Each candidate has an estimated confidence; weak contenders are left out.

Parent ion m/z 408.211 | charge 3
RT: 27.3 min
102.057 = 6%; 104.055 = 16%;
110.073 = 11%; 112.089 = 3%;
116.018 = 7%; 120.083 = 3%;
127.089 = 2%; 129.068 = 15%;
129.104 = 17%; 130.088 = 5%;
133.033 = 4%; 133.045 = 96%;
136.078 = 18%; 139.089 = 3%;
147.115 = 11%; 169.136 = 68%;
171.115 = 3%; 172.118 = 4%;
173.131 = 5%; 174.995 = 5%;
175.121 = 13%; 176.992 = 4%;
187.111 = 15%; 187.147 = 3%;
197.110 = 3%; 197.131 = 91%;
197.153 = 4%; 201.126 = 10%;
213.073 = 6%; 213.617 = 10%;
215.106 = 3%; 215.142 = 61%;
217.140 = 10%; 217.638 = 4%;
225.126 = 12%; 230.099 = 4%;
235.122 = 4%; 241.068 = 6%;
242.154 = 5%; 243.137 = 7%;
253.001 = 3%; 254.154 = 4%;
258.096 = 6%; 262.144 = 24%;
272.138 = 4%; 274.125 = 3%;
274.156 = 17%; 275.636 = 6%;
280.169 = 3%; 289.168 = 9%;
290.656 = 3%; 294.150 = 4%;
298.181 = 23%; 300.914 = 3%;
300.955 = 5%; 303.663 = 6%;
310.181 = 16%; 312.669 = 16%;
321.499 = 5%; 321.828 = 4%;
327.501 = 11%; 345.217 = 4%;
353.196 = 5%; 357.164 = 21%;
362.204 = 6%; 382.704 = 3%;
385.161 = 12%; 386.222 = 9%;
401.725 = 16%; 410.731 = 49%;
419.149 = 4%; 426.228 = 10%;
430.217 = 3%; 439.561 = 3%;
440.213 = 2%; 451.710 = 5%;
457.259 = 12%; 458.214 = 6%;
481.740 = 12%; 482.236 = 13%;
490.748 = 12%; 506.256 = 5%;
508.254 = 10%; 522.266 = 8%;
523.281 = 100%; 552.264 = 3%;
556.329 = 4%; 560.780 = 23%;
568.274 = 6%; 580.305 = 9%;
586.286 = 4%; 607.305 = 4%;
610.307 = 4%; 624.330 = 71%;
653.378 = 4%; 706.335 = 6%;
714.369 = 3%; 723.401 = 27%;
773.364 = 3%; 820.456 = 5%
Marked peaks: y1 +R = 175.121, y2 +N = 289.168, y3 +H = 426.228, y3 2+ = 213.617, y4 +P = 523.281, y4 2+ = 262.144, y5 +T = 624.330, y5 2+ = 312.669, y6 +V = 723.401, y6 2+ = 362.204, y7 +P = 820.456, y7 2+ = 410.731, y7 3+ = 274.156, y8 2+ +C[Carbamidomethyl] = 490.748, y8 3+ = 327.501, b2 +EI = 243.137, y2-NH3 = 272.138, y4-NH3 = 506.256, y5-NH3 = 607.305, y5-H2O 2+ = 303.663, y6-H2O 2+ = 353.196, y7-H2O 2+ = 401.725, y8-H2O 2+ = 481.740, y8-NH3 2+ = 482.236, b2-H2O = 225.126, b3-H2O = 385.161, a1 = 102.057, a2 = 215.142, int(PV-CO) = 169.136, int(VT-CO) = 173.131, int(PV) = 197.131, int(VT) = 201.126, int(C[Carbamidomethyl]P-CO) = 230.099, int(PH) = 235.122, int(C[Carbamidomethyl]P) = 258.096, int(IC[Carbamidomethyl]) = 274.125, int(PVT-H2O) = 280.169, int(PVT) = 298.181, int(C[Carbamidomethyl]PV) = 357.164, int(C[Carbamidomethyl]PVT) = 458.214, H immonium = 110.073, R-NH3 immonium = 112.089, C(cam) immonium = 133.045
Proposed peptide: EIC[Carbamidomethyl]PVTPHNR
Conf.: 99%
Modified residues: carbamidomethylation on C3
Formula: C51H83N17O16S
Matched intensity: 71%
Measured neutral mass: 1221.611 Da
Residues the ladder does not order: E1-I2

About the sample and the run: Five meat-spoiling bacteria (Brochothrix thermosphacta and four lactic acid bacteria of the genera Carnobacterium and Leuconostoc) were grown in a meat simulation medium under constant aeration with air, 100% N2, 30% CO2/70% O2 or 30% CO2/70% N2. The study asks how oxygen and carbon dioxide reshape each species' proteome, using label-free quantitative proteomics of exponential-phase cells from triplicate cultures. The sample: material: bacterial cells; medium: meat simulation medium; time: exponential growth phase. Proteolytic enzyme: trypsin. The measurements used Q Exactive HF-X as the mass spectrometer and HCD for fragmentation.